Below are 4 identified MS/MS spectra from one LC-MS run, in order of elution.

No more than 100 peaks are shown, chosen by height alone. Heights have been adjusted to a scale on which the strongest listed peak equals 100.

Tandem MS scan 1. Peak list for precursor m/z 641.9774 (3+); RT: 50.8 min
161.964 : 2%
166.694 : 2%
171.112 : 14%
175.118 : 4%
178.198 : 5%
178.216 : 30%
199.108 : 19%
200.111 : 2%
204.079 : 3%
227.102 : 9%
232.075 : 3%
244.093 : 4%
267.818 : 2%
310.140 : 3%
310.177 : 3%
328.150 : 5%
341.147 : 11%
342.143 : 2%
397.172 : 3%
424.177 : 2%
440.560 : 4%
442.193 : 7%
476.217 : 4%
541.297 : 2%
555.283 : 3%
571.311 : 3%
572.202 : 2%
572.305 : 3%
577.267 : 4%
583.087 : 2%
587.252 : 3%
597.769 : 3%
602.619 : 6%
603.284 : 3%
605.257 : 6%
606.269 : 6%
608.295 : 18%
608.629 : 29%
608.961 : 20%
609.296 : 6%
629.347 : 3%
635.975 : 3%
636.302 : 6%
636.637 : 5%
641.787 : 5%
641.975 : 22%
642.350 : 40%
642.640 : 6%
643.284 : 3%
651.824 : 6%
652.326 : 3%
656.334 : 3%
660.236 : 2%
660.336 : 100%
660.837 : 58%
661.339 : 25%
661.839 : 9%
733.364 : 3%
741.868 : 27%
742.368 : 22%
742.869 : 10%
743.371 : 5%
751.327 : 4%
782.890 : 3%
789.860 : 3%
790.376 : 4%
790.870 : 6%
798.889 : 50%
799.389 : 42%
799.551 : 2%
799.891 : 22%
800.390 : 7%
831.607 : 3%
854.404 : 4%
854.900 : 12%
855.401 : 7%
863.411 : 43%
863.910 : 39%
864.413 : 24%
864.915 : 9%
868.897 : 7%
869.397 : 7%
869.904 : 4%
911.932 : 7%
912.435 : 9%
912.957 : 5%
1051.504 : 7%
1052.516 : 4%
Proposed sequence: TPENYPNGGLIRNYC[Carbamidomethyl]R
Estimated probability: 0.90
Formula: C82H126N26O26S
Bonds covered: 6 of 15
Assigned peaks:
171.112,a2
175.118,y1
199.108,b2
200.111,b2 iso1
227.102,PE internal
244.093,EN internal
310.140,b3-18
328.150,b3
341.147,PEN internal
442.193,b4
587.252,b5-18
605.257,b5
608.295,y15^3+
608.629,y15^3+ iso1
608.961,y15^3+ iso2
609.296,y15^3+ iso3
635.975,prec-18^3+
636.302,prec-17^3+
636.637,prec-17^3+ iso1
641.975,prec^3+
651.824,y11-17^2+
652.326,y11-17^2+ iso1
660.336,y11^2+
660.837,y11^2+ iso1
661.339,y11^2+ iso2
661.839,y11^2+ iso3
741.868,y12^2+
742.368,y12^2+ iso1
742.869,y12^2+ iso2
743.371,y12^2+ iso3
751.327,y5-17
790.376,y13-17^2+
798.889,y13^2+
799.389,y13^2+ iso1
799.891,y13^2+ iso2
800.390,y13^2+ iso3
854.404,y14-18^2+
854.900,y14-17^2+
855.401,y14-17^2+ iso1
863.411,y14^2+
863.910,y14^2+ iso1
864.413,y14^2+ iso2
864.915,y14^2+ iso3
911.932,y15^2+
912.435,y15^2+ iso1

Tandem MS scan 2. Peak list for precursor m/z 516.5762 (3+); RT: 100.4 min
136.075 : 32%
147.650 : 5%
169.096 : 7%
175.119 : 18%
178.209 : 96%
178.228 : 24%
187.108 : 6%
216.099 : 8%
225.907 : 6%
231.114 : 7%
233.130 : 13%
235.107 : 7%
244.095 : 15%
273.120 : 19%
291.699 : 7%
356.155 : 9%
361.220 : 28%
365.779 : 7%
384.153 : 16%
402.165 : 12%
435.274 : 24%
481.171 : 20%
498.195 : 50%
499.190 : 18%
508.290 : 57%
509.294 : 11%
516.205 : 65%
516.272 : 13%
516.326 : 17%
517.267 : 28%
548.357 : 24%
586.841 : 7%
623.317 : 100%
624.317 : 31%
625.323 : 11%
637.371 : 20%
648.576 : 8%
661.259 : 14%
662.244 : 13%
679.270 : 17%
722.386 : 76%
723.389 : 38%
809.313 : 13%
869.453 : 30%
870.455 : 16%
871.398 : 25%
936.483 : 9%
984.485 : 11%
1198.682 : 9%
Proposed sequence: GGEGTNYFVDFSVR
Estimated probability: 0.99
Formula: C69H98N18O23
Bonds covered: 8 of 13
Assigned peaks:
136.075,imm(Y)
169.096,SV-18 internal
175.119,y1
187.108,SV internal
216.099,a3
235.107,FS internal
244.095,b3
273.120,GTN internal
361.220,y3
384.153,b5-18
402.165,b5
498.195,b6-18
508.290,y4
509.294,y4 iso1
623.317,y5
624.317,y5 iso1
625.323,y5 iso2
661.259,b7-18
662.244,b7-17
679.270,b7
722.386,y6
723.389,y6 iso1
809.313,b8-17
869.453,y7
870.455,y7 iso1

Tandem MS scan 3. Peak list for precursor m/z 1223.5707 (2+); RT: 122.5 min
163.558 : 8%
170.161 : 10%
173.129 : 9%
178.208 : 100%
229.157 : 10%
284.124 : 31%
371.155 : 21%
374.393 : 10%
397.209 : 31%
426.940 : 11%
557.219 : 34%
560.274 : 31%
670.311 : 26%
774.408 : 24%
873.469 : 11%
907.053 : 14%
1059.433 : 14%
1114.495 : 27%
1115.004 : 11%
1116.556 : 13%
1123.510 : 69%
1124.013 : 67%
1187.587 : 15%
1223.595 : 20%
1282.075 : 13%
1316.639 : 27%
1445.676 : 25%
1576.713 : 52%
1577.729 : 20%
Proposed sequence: SLPGESGEIMEEADQVTLYSYK
Estimated probability: 0.90
Formula: C106H164N24O40S
Bonds covered: 10 of 21
Assigned peaks:
173.129,a2
284.124,PGE internal
371.155,PGES internal
397.209,y3
557.219,PGESGE internal
560.274,y4
774.408,y6
873.469,y7
1114.495,y20-18^2+
1115.004,y20-18^2+ iso1
1116.556,y9
1123.510,y20^2+
1124.013,y20^2+ iso1
1187.587,y10
1316.639,y11
1445.676,y12
1576.713,y13
1577.729,y13 iso1

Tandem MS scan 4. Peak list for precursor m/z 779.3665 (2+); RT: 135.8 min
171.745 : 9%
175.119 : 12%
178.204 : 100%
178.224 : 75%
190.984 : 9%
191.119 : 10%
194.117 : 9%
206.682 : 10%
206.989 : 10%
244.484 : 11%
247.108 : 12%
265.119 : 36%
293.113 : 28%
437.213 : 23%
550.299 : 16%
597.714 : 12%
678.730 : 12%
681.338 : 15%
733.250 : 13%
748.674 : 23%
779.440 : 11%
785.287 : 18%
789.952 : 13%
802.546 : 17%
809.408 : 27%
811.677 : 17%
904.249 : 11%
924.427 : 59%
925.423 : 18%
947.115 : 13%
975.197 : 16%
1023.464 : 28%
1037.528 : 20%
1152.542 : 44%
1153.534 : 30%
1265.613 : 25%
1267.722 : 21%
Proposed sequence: EYLDIDQMIFDR
Estimated probability: 0.99
Formula: C69H104N16O23S
Bonds covered: 9 of 11
Assigned peaks:
175.119,y1
265.119,a2
293.113,b2
437.213,y3
550.299,y4
681.338,y5
809.408,y6
924.427,y7
925.423,y7 iso1
1037.528,y8
1152.542,y9
1265.613,y10

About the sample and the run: Taxon: Macaca mulatta. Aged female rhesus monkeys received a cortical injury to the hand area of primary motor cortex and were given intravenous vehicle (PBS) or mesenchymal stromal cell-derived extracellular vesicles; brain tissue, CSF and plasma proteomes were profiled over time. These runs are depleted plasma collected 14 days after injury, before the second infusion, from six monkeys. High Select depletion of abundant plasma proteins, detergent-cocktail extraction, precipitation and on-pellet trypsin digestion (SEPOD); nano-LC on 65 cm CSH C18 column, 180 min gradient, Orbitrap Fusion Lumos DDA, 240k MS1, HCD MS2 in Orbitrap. Experimental condition: material: depleted plasma; health: cortical injury of primary motor cortex; time: 14 days after injury (before second infusion). Proteolytic enzyme: trypsin. The measurements used Orbitrap Fusion Lumos as the mass spectrometer and HCD for fragmentation.